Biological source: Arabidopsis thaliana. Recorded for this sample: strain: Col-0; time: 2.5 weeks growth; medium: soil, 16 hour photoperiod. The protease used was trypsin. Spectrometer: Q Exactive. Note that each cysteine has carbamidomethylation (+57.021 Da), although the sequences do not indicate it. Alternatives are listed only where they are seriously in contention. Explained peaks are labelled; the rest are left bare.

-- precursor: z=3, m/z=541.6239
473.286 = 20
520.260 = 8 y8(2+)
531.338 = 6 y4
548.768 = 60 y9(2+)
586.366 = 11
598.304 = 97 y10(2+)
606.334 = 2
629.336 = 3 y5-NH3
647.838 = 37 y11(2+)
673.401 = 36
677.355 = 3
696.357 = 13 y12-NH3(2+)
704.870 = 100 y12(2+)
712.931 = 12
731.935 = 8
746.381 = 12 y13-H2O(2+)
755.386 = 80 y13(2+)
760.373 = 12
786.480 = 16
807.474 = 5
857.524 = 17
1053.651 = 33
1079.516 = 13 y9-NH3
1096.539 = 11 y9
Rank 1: ITNVVGTYEDLRSR (confidence 99%)
Precursor mass error: +4.6 ppm
Intensity explained: 72%
Bonds covered: 7 of 13
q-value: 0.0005